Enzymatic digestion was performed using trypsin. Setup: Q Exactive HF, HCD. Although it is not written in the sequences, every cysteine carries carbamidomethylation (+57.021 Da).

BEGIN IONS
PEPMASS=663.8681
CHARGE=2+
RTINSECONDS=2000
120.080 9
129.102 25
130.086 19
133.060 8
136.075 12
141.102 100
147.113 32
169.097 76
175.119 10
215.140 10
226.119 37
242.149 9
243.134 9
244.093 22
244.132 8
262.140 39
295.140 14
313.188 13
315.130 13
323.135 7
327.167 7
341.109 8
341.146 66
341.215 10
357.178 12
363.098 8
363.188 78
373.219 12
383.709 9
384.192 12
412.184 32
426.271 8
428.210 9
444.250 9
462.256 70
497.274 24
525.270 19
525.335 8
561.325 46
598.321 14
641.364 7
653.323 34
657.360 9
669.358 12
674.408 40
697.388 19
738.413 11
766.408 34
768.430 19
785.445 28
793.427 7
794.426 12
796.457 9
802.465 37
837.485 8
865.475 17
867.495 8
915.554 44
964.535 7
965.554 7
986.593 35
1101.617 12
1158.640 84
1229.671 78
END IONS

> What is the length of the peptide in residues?
The peptide is 13 residues long.

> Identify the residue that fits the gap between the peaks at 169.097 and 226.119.
With a residue mass of 57.021, glycine (G) matches the gap of 57.022.

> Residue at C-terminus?
It is lysine (K).

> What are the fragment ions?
[(129.102, "y1-H2O"), (130.086, "y1-NH3"), (141.102, "a2"), (147.113, "y1"), (169.097, "b2"), (226.119, "b3"), (242.149, "internal-LQ"), (244.093, "internal-AGD"), (244.132, "y2-H2O"), (262.140, "y2"), (313.188, "internal-ALQ"), (315.130, "internal-AGDA"), (323.135, "b4-H2O"), (341.146, "b4"), (357.178, "internal-GDAL"), (363.188, "y3"), (412.184, "b5"), (426.271, "internal-ALQL"), (444.250, "y4-H2O"), (462.256, "y4"), (497.274, "a6"), (525.270, "b6"), (561.325, "y5"), (653.323, "b7"), (674.408, "y6"), (738.413, "a8"), (766.408, "b8"), (785.445, "y7-NH3"), (802.465, "y7"), (837.485, "a9"), (865.475, "b9"), (915.554, "y8"), (986.593, "y9"), (1101.617, "y10"), (1158.640, "y11"), (1229.671, "y12")]

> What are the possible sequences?
PAGDALQLVVTDK (99%)

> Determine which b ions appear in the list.
b2, b3, b4, b5, b6, b7, b8 and b9.

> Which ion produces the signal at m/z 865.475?
m/z 865.475: b9, the first 9 residues (PAGDALQLV), charge 1+.